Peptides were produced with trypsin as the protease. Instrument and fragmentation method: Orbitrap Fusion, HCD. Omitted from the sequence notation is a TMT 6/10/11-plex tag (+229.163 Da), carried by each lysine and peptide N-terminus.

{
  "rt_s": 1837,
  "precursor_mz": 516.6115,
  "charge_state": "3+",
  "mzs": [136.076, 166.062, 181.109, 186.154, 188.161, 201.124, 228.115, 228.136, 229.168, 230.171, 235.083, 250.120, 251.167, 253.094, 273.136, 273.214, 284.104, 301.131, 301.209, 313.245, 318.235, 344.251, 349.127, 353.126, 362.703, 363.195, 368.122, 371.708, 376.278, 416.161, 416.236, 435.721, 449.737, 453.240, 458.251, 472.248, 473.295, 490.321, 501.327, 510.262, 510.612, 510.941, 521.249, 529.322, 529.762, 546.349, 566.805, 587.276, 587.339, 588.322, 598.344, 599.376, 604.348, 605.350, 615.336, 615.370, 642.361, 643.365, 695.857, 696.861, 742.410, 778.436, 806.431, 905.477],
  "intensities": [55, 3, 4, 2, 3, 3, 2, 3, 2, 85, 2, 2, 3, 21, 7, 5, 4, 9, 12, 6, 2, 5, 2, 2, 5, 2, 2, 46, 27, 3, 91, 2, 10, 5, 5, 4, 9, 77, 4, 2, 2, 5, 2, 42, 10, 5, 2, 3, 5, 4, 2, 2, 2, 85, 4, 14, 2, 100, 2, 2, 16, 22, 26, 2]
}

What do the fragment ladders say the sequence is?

The precursor, m/z 516.6115 with charge state 3+, has neutral mass 1546.813 Da.

From a start of water plus a proton (19.018), the y ions read from the C-terminal end:
y1 376.278: +357.260 = K(+229.16)
y2 490.321: +114.043 = N
y3 605.350: +115.029 = D
y4 742.410: +137.060 = H
y5 905.477: +163.067 = Y
Gap from the last y ion to MH+: 642.34 = a gap of unknown composition

The b series goes from the N-terminus, and its starting value is a proton (1.007):
b1 301.209: +300.202 = A with the terminal +229.16
b2 416.236: +115.027 = D
b3 529.322: +113.086 = L/I
b4 643.365: +114.043 = N
b5 806.431: +163.066 = Y

Sequence matched: ADINYHDNK (theoretical mass 1546.815 Da). The ladders do not distinguish L from I.

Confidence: confident
Peak labels: 136.08: immonium Y, 228.14: int IN, 230.17: whole tag, 253.09: int HD, 273.14: int YH-CO, 273.21: a1, 301.13: int YH, 301.21: b1, 362.70: y4-H2O++, 363.20: y4-NH3++, 371.71: y4++, 376.28: y1, 416.16: int YHD, 416.24: b2, 453.24: y5++, 472.25: b6++, 473.30: y2-NH3, 490.32: y2, 501.33: a3, 510.26: y6++, 510.61: precursor-H2O+++, 510.94: precursor-NH3+++, 521.25: b7-NH3++, 529.32: b3, 529.76: b7++, 566.81: y7++, 587.34: y3-H2O, 588.32: y3-NH3, 605.35: y3, 615.37: a4, 643.37: b4, 742.41: y4, 778.44: a5, 806.43: b5, 905.48: y5